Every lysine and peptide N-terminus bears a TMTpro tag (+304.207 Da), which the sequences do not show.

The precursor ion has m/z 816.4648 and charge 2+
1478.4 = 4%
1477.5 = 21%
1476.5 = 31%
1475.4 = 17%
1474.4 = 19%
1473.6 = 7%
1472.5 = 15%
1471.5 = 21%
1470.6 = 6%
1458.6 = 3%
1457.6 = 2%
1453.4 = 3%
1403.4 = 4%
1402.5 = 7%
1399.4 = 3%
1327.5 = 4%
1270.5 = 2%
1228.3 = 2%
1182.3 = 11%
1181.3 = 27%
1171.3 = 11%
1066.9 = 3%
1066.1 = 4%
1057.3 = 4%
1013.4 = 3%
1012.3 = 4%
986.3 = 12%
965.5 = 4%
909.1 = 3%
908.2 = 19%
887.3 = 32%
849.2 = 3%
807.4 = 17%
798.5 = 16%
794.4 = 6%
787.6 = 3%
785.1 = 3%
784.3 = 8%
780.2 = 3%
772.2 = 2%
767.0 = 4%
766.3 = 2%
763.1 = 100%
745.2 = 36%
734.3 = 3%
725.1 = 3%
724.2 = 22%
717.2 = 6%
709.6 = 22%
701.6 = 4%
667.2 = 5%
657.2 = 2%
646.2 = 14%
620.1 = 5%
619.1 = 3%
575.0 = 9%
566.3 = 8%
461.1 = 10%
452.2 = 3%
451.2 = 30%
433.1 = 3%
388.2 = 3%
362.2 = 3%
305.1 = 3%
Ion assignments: {"451.2": "y(1)", "566.3": "y(2)", "667.2": "y(3)", "724.2": "y(4)", "887.3": "y(5)", "986.3": "y(6)", "1057.3": "y(7)", "1171.3": "y(8)", "1270.5": "y(9)", "362.2": "b(1)", "461.1": "b(2)", "575.0": "b(3)", "646.2": "b(4)", "745.2": "b(5)", "908.2": "b(6)", "965.5": "b(7)", "1181.3": "b(9)", "807.4": "precursor-H2O^2+", "452.2": "y(1) 13C", "725.1": "y(4) 13C", "909.1": "b(6) 13C", "1182.3": "b(9) 13C"}
Suggested sequence: GVNAVYGTDK
Conf.: 99%
Chemical formula: C60[13C]14H120N14[15N]4O22
Theoretical neutral mass: 1630.9176 Da
Error: -1.5 ppm
Explained intensity: 42%
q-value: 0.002

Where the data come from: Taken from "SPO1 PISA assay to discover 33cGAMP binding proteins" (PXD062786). Biological source: Bacillus phage SPO1. The protease used was trypsin. How were the spectra acquired? On Orbitrap Eclipse, using CID. The fragment scans are low resolution (about ±0.5 m/z).